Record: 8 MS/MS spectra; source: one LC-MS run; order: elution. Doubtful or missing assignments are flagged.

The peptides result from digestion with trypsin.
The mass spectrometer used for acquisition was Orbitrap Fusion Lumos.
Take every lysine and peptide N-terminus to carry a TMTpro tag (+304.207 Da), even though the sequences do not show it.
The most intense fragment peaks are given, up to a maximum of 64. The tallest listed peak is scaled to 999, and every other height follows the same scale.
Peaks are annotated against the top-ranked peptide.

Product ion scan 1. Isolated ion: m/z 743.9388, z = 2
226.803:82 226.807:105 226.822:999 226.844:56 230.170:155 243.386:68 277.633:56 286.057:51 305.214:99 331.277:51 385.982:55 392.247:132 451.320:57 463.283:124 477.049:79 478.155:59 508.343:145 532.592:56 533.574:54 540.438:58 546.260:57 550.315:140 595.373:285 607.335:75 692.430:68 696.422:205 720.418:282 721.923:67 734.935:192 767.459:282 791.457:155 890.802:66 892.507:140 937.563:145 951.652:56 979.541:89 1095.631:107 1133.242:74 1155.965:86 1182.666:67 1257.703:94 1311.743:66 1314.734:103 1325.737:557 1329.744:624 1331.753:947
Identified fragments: {"tag ion": 305.214, "b1": 392.247, "y1": 451.320, "b2": 463.283, "y2": 508.343, "b3": 550.315, "y3": 595.373, "b4": 607.335, "a5": 692.430, "y4": 696.422, "b5": 720.418, "precursor-H2O++": 734.935, "y5": 767.459, "b6": 791.457, "b7": 892.507, "y7": 937.563, "b8": 979.541, "y9": 1095.631}
Suggested sequence: SASGLATSGK [near certain, 99%]
Error: -1.2 ppm

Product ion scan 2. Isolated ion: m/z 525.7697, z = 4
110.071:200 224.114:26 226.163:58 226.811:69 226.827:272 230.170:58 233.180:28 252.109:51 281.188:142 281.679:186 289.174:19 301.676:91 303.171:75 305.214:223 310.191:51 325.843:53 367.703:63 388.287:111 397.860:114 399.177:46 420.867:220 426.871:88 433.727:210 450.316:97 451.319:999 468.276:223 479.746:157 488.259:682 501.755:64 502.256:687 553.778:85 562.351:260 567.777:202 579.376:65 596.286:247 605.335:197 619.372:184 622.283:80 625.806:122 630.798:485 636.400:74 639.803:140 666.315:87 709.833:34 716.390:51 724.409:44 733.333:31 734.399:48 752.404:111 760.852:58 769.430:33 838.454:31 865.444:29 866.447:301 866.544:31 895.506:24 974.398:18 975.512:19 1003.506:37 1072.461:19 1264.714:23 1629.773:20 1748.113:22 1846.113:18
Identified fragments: {"imm H": 110.071, "internal-NH-CO": 224.114, "y1++": 226.163, "internal-NH": 252.109, "y2-NH3++": 281.679, "b2++": 303.171, "tag ion": 305.214, "y3-NH3++": 310.191, "b3-H2O++": 367.703, "b7+++": 397.860, "internal-HFN": 399.177, "b8+++": 426.871, "b4++": 433.727, "y1": 451.319, "b1": 468.276, "b5++": 502.256, "y2-NH3": 562.351, "b6++": 567.777, "y2": 579.376, "b7++": 596.286, "b2": 605.335, "y3-NH3": 619.372, "b8-H2O++": 630.798, "y3": 636.400, "b8++": 639.803, "b9-H2O++": 666.315, "a3": 724.409, "b3-H2O": 734.399, "b3": 752.404, "a4": 838.454, "b4": 866.447, "a5": 975.512, "b5": 1003.506}
Suggested sequence: YHFNHMGSAN[Deamidated]GQK [very likely, 90%]
Error: -0.3 ppm

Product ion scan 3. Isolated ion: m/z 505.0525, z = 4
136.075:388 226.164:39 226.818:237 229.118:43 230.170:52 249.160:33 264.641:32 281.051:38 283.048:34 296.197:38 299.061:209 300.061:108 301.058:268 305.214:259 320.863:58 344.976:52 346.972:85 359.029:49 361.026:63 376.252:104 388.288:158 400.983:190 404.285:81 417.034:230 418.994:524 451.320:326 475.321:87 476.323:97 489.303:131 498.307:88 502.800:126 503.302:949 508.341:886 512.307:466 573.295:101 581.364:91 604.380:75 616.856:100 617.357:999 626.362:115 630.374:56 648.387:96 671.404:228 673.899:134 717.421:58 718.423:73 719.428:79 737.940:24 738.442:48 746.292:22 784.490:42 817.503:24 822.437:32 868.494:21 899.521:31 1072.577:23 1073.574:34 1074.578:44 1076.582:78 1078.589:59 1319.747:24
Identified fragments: {"imm Y": 136.075, "y1++": 226.164, "internal-LD": 229.118, "tag ion": 305.214, "y1": 451.320, "b4++": 503.302, "y2": 508.341, "b3": 573.295, "b6++": 617.357, "y3": 671.404, "b7++": 673.899, "y4": 784.490, "y5": 899.521}
Suggested sequence: D[Dehydrated]GNKLDLYGK [very likely, 85%]
Error: -0.8 ppm

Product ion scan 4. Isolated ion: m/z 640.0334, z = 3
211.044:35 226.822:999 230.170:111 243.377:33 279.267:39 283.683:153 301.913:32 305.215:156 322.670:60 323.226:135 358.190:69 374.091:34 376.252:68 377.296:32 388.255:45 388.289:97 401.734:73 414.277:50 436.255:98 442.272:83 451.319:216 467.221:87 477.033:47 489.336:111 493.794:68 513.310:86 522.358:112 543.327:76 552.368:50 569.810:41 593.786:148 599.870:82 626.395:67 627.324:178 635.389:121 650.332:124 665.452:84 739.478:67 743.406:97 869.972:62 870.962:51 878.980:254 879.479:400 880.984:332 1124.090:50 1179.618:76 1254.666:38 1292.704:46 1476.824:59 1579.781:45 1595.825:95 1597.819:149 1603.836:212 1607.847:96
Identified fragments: {"tag ion": 305.215, "y4++": 401.734, "a1": 414.277, "b1": 442.272, "y1": 451.319, "b2": 513.310, "y2": 552.368, "b3": 626.395, "b8++": 627.324, "y3": 665.452, "b4": 739.478, "y7": 1179.618, "y8": 1292.704, "y10": 1476.824}
Suggested sequence: HALIVYDDLTK plus a sodium ion in place of a proton (+21.982 Da), site not determined [very likely, 90%]

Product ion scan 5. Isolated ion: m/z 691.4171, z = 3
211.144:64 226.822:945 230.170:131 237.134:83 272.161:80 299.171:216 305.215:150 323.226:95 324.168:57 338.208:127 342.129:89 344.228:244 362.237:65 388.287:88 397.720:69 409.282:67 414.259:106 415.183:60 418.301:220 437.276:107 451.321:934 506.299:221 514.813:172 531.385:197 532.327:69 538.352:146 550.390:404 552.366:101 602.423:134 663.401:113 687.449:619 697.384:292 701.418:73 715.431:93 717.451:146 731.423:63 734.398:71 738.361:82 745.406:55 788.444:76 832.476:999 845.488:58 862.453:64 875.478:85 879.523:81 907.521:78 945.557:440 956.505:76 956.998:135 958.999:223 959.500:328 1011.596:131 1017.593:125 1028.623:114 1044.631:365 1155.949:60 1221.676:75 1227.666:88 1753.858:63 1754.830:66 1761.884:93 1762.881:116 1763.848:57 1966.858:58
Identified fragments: {"internal-HV": 237.134, "tag ion": 305.215, "y3++": 344.228, "internal-LADD": 415.183, "b1": 418.301, "y1": 451.321, "b2": 531.385, "y2": 550.390, "b3": 602.423, "y3": 687.449, "b4": 717.451, "b5": 832.476, "b6": 945.557, "b7": 1044.631}
Suggested sequence: LLADDIVPSRHVK with an M+1 precursor [very likely, 90%]

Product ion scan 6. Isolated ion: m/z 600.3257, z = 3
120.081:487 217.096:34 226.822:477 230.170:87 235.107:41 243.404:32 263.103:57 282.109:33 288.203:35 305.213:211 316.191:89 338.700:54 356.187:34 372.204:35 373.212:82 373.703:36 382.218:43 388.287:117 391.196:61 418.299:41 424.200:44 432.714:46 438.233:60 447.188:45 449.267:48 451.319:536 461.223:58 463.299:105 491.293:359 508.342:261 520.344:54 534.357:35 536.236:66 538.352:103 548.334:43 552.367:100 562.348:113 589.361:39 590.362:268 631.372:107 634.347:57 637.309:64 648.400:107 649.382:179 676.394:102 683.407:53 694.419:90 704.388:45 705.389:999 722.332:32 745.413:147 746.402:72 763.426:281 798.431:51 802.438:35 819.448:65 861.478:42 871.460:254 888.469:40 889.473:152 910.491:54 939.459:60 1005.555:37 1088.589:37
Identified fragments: {"imm F": 120.081, "internal-SF-H2O": 217.096, "internal-SF": 235.107, "tag ion": 305.213, "y4-H2O++": 373.212, "y4-NH3++": 373.703, "y4++": 382.218, "internal-DPSF": 447.188, "y1": 451.319, "a1": 463.299, "b1": 491.293, "y2-H2O": 520.344, "y2": 538.352, "b2": 590.362, "y3-H2O": 648.400, "y3-NH3": 649.382, "b3": 705.389, "y4-H2O": 745.413, "y4-NH3": 746.402, "y4": 763.426, "b4": 802.438, "a5": 861.478, "b5-H2O": 871.460, "b5": 889.473, "y5": 910.491}
Suggested sequence: WVDPSFD[Dehydrated]QSK [likely, 75%] / WVDPSFDQS[Dehydrated]K [long shot, 15%]

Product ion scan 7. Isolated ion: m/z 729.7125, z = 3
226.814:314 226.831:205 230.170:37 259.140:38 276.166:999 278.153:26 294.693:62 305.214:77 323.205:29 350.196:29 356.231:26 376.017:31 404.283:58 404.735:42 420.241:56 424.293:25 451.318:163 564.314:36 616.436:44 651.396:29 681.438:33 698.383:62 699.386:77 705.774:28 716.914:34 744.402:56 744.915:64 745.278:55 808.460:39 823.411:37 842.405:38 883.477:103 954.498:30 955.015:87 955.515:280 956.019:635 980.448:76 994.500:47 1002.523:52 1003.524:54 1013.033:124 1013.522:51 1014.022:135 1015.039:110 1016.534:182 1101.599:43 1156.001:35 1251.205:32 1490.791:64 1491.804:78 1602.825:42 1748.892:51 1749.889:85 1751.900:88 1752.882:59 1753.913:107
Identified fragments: {"y2++": 294.693, "tag ion": 305.214, "y3++": 323.205, "y4++": 404.735, "y1": 451.318, "b2": 564.314, "y4": 808.460, "b5": 980.448}
Suggested sequence: QMWDDLADVYGHK with an M+1 precursor [likely, 75%]

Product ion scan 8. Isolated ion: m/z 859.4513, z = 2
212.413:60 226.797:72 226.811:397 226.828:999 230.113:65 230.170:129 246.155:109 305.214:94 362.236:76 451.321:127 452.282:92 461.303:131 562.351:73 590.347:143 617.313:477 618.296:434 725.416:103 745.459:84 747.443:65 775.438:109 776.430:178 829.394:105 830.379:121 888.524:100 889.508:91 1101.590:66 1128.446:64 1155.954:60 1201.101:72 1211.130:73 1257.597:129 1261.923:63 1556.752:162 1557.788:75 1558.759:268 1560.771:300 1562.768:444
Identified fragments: {"y2": 246.155, "tag ion": 305.214, "b1": 362.236, "b2": 461.303, "a3": 562.351, "b3": 590.347, "y5": 617.313, "b4": 776.430, "y7": 829.394, "b5": 889.508, "b7": 1101.590, "y10": 1257.597}
Suggested sequence: GVQ[Deamidated]WIPDWGQAR [near certain, 99%]
Error: -1.6 ppm